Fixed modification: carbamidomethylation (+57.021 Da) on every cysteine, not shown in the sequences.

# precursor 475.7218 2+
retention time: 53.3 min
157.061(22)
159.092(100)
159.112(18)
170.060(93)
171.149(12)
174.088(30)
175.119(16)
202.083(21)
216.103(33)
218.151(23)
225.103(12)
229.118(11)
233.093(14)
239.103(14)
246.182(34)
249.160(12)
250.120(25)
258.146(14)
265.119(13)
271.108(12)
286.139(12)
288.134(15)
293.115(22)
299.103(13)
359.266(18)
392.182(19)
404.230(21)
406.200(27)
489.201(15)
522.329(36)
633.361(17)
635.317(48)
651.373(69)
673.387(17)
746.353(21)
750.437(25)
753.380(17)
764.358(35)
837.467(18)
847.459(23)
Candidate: WEGSSWAK (99%)
Formula: C44H59N11O13
Calculated mass: 949.4294 Da
Precursor mass error: -0.4 ppm
Protein: RL14, ribosomal protein 14 60S large ribosomal subunit (RL14, B8BUA7)
Measured neutral mass: 949.429 Da
Peak annotations: imm W = 159.092, y2 = 218.151, a2 = 288.134, y3 = 404.230, y6 = 635.317, y7-H2O = 746.353, y7 = 764.358
Looks chimeric with: NSVEYLVK/2 at m/z 476.26, with b2 = 202.083, y2 = 246.182, y3 = 359.266, y4 = 522.329, y5 = 651.373, y6 = 750.437, y7 = 837.467

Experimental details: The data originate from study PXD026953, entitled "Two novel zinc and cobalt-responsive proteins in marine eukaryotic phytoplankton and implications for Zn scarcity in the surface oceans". Recorded for this sample: organism: Thalassiosira pseudonana; strain: CCMP1335; material: whole cells; treatment: cobalt added (no zinc); time: log phase; medium: EDTA-buffered trace metal seawater medium. The enzyme used for digestion was trypsin. The mass spectrometer used for acquisition was Q Exactive.